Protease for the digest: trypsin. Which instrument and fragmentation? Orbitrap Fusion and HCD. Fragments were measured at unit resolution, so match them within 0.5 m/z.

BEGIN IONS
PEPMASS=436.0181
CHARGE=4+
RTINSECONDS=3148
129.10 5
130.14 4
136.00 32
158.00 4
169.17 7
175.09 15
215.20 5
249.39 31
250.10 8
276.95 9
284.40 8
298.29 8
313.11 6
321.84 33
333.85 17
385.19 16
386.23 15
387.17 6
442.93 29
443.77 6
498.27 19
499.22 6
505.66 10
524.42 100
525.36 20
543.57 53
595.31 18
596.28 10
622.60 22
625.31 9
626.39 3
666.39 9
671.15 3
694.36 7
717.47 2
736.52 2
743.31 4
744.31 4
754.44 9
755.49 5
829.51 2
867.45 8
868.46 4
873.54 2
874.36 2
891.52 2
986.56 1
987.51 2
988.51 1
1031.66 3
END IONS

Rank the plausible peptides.
ILRDPVYLEVRVLR [99%]

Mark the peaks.
* 524.42 = y8^2+
* 543.57 = y4 or y13^3+
* 321.84 = y5^2+
* 136.00 = imm(Y)
* 249.39 = b4^2+
* 442.93 = y7^2+
* 622.60 = y10^2+
* 498.27 = b4
* 595.31 = b5
* 175.09 = y1
* 505.66 = y12^3+
* 625.31 = y5-NH3
* 754.44 = y6-NH3
* 666.39 = a6
* 867.45 = y7-NH3
* 298.29 = b5^2+
* 694.36 = b6
* 499.22 = b4 13C
* 755.49 = y6-NH3 13C
* 158.00 = y1-NH3
* 868.46 = y7-NH3 13C
* 626.39 = y5-NH3 13C